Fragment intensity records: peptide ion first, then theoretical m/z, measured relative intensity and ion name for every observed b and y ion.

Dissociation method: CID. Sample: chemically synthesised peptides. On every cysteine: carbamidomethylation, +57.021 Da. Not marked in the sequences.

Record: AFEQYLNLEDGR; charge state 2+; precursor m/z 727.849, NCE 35
1280.5793=2 (b11)
1236.5854=10 (y10)
1223.5579=10 (b10)
1108.5310=30 (b9)
1107.5430=26 (y9)
979.4843=83 (y8)
866.4043=13 (b7)
816.4210=83 (y7)
752.3614=36 (b6)
703.3369=100 (y6)
692.3306=5 (y11²⁺)
639.2773=37 (b5)
618.7964=24 (y10²⁺)
589.2940=42 (y5)
490.2458=1 (y8²⁺)
476.2100=65 (y4)
348.1554=12 (b3)
347.1674=26 (y3)
232.1404=14 (y2)
219.1128=4 (b2)

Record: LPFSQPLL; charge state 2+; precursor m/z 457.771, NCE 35
801.4505=40 (y7)
783.4399=100 (b7)
670.3559=15 (b6)
573.3031=42 (b5)
557.3293=3 (y5)
470.2973=3 (y4)
445.2445=5 (b4)
358.2125=6 (b3)
342.2387=43 (y3)
245.1860=14 (y2)
211.1441=5 (b2)
132.1019=8 (y1)

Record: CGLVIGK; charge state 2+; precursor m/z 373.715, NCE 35
600.3174=8 (b6)
586.3923=36 (y6)
543.2960=31 (b5)
529.3708=53 (y5)
430.2119=48 (b4)
416.2867=94 (y4)
331.1435=89 (b3)
317.2183=100 (y3)
265.1891=2 (y5²⁺)
218.0594=26 (b2)
204.1343=91 (y2)
147.1128=10 (y1)

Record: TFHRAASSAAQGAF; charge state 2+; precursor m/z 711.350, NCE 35
1128.5544=4 (b11)
1036.5171=3 (y11)
1000.4959=19 (b10)
929.4588=11 (b9)
880.4159=2 (y10)
858.4217=3 (b8)
809.3788=1 (y9)
771.3896=5 (b7)
738.3417=3 (y8)
684.3576=19 (b6)
651.3097=2 (y7)
628.8102=100 (b13²⁺)
613.3205=3 (b5)
593.2916=61 (b12²⁺)
587.2916=15 (y12²⁺)
564.2776=32 (y6)
542.2834=4 (b4)
500.7516=6 (b10²⁺)
493.2405=3 (y5)
465.2330=4 (b9²⁺)
422.2034=4 (y4)
386.1823=2 (b3)

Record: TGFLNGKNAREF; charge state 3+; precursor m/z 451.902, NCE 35
636.3100=7 (y5)
626.8253=52 (y11²⁺)
598.3146=100 (y10²⁺)
594.8096=6 (b11²⁺)
590.2933=6 (b6)
524.7803=48 (y9²⁺)
522.2671=2 (y4)
468.2383=18 (y8²⁺)
419.2289=5 (b4)
416.7192=2 (b8²⁺)
411.2169=3 (y7²⁺)
382.7061=1 (y6²⁺)
359.6978=2 (b7²⁺)
318.6586=1 (y5²⁺)
306.1448=8 (b3)
261.6372=5 (y4²⁺)
166.0863=3 (y1)
159.0764=7 (b2)